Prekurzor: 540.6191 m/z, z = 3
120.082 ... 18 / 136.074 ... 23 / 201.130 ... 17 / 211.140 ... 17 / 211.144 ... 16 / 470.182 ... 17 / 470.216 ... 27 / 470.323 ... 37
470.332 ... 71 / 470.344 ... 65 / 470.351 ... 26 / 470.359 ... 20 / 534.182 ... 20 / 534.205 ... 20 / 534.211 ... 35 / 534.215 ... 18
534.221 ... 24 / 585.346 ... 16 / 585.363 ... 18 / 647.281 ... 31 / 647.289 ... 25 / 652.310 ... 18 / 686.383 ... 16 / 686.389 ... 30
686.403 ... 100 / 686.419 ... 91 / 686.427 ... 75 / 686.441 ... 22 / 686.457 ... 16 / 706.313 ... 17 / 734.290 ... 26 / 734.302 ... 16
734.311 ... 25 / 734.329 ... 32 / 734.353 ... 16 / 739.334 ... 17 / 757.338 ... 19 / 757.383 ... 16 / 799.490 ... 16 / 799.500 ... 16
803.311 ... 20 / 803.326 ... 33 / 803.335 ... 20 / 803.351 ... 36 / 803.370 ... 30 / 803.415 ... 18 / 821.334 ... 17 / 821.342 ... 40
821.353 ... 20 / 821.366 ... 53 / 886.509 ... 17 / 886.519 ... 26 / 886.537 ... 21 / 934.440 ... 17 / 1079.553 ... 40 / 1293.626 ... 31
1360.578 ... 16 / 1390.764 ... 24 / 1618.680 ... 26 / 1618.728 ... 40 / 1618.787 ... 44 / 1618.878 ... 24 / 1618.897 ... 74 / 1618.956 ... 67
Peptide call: DRM(+15.99)DLSSITDPLIK
Certainty: near certain
Modified residues: oxidation on M3; Elemental formula: C68H118N18O25S; Theoretical neutral mass: 1618.8236 Da; Explained intensity: 22%; Backbone bonds with an ion: 7 of 13; Observed mass: 1618.835 Da
Ions assigned:
y_4	470.332
b_4	534.205
y_5	585.363
b_5	647.281
y_6	686.403
a_6	706.313
b_6	734.311
b_7-CH4SO	757.338
y_7	799.490
b_7-H2O	803.335
b_7	821.342
y_8	886.519
b_8	934.440

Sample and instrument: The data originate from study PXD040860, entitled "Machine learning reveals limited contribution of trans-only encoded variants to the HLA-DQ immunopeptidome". The sample material stems from Homo sapiens. Sample conditions: run type: fraction series; strain: IHW09063; material: HLA-homozygous B lymphoblastoid cells; medium: RPMI with 15% fetal bovine serum and sodium pyruvate; extract: HLA-DQ-bound peptides (SPVL3 antibody affinity eluate); fraction: RP-HPLC fraction 22. Protease: none. Analysis was carried out on TripleTOF 5600.